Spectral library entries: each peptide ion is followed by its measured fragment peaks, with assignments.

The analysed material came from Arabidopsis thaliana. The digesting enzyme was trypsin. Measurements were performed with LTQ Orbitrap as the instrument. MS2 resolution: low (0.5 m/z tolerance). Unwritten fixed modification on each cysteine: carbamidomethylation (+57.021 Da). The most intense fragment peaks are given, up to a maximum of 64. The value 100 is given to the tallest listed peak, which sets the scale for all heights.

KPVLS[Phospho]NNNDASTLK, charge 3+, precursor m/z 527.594
226.2 | 1
368.4 | 3 <b7-H3PO4++>
408.2 | 2
414.8 | 3
417.0 | 3
425.2 | 10 <b8-H3PO4++>
425.9 | 2
438.3 | 2
448.3 | 3 <y4>
451.4 | 1
462.4 | 3
463.7 | 2
465.7 | 3
471.7 | 1
474.2 | 6
474.9 | 1
478.0 | 3
478.8 | 1
482.4 | 1
483.2 | 9 <b9-H3PO4++>
483.8 | 10
488.8 | 26 <y9++>
489.5 | 49
494.2 | 5
494.9 | 100 <parent-H3PO4+++>
495.8 | 2
498.7 | 1
499.5 | 1
502.1 | 1
503.4 | 6
506.1 | 6
507.2 | 1
508.1 | 2
509.1 | 1
510.2 | 5
514.6 | 2
515.5 | 1
516.2 | 15
518.3 | 3 <b10-H3PO4++>
519.4 | 6 <y5>
547.6 | 1
556.4 | 2
562.1 | 1
562.9 | 1
571.1 | 1
600.9 | 2
629.0 | 2
634.4 | 8 <y6>
635.5 | 3 <y6 isotope>
668.8 | 2
718.0 | 1
748.4 | 2 <y7>
749.4 | 1 <y7 isotope>
Estimated confidence: secure

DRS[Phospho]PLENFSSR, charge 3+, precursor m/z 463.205
207.1 | 25
235.0 | 16
248.7 | 8 <y4++>
262.0 | 24
288.8 | 9
297.3 | 8
305.7 | 14 <y5++>
311.2 | 17
325.1 | 13 <b5++>
331.6 | 6
340.6 | 17 <b6-H3PO4++>
349.2 | 64 <y3>
361.2 | 6 <y6-H2O++>
370.1 | 7
373.1 | 11
375.9 | 12
380.8 | 6 <b6-H2O++>
389.6 | 35 <b6++>
397.8 | 16 <b7-H3PO4++>
400.3 | 10
410.3 | 6
415.7 | 37
416.6 | 5
419.3 | 8
423.7 | 9
424.6 | 16
430.6 | 68 <parent-H3PO4+++>
432.4 | 7
433.3 | 13
434.1 | 6
437.3 | 7
438.2 | 42
441.8 | 5
442.9 | 11
444.4 | 5
445.2 | 21
445.9 | 100
446.9 | 11
447.6 | 6
448.4 | 10
450.9 | 6
451.7 | 18
453.7 | 18
454.4 | 6
471.3 | 11 <b8-H3PO4++>
496.4 | 39 <y4>
497.5 | 8 <y4 isotope>
506.3 | 14
511.5 | 8 <b8-H2O++>
520.2 | 26 <b8++>
523.0 | 5
531.2 | 5
544.3 | 13
550.5 | 6
593.3 | 8 <y5-NH3>
601.2 | 14
610.3 | 35 <y5>
611.4 | 8 <y5 isotope>
649.3 | 30 <b5>
691.3 | 47
692.3 | 6
722.5 | 11
778.4 | 27 <b6>
875.5 | 6
Estimated confidence: secure

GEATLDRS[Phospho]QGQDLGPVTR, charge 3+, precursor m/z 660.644
359.2 | 4 <b4>
434.3 | 4
454.3 | 4
455.2 | 5
472.3 | 40 <y4 or b5>
473.5 | 6
490.3 | 3
499.6 | 5 <b10-H3PO4++>
529.4 | 78 <y5>
530.3 | 12 <y5 isotope>
545.6 | 5
546.3 | 3
548.7 | 5
554.5 | 10
563.2 | 25
563.9 | 10
566.3 | 8
569.0 | 5
575.2 | 6
592.9 | 6
594.6 | 4
598.8 | 9 <y16+++>
603.2 | 28
603.8 | 5
612.2 | 16 <b11++>
612.9 | 6
616.3 | 10
620.7 | 4
622.2 | 59
624.2 | 4
627.5 | 13
628.2 | 100 <parent-H3PO4+++>
634.8 | 3
635.7 | 8
642.5 | 30 <y6>
643.6 | 8 <y6 isotope>
647.1 | 3
648.1 | 8
648.9 | 26
668.6 | 9
677.5 | 48 <b13-H3PO4++>
688.2 | 5
697.1 | 17
697.9 | 12
706.0 | 46 <b14-H3PO4++ or y13-H3PO4++>
708.2 | 4
717.5 | 19 <b13-H2O++>
726.2 | 12 <b13++ or b7-NH3>
727.0 | 8
746.3 | 12
754.9 | 48 <y13++ or b14++>
755.9 | 4
757.4 | 32 <y7>
758.4 | 11 <y7 isotope>
762.7 | 22 <y14-H3PO4++>
804.0 | 6
811.7 | 26 <y14++>
813.1 | 12 <y15-H3PO4++>
848.7 | 14 <y16-H3PO4++>
862.2 | 25 <y15++>
889.2 | 5
897.4 | 17 <y16++>
898.1 | 5
940.4 | 4
Estimated confidence: secure